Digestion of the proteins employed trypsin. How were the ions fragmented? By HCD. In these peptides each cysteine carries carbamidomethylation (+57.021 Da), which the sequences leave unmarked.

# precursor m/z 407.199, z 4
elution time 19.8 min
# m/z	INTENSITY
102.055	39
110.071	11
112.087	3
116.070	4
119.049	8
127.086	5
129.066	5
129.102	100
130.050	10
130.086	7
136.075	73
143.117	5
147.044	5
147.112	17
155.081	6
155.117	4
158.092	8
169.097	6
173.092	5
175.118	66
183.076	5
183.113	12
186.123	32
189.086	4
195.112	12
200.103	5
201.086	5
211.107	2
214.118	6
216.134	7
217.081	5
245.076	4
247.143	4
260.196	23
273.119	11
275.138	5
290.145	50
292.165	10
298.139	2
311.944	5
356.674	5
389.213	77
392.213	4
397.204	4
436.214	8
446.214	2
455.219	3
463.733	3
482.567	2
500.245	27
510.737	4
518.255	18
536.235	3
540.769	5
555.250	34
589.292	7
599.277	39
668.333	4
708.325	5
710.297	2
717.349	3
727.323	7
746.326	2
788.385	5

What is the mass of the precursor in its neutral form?
Neutral mass: 1624.767 Da; formula: (m/z − 1.00728) × 4.

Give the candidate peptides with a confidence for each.
YKDESSKAQAEVDR
How sure: 0.99

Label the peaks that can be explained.
immonium E 102.055
immonium R-NH3 112.087
immonium Y 136.075
y1-NH3 158.092
int AE-CO 173.092
y1 175.118
int AE-H2O 183.076
int ES-CO 189.086
y3++ 195.112
int AQ 200.103
int AE 201.086
int SK 216.134
int ES 217.081
int DE 245.076
y2-NH3 273.119
b2-NH3 275.138
y2 290.145
b2 292.165
y3 389.213
b12+++ 446.214
b8++ 455.219
y4-H2O 500.245
b9-NH3++ 510.737
y4 518.255
b4 536.235
y5 589.292
b6 710.297
y6 717.349
y7 788.385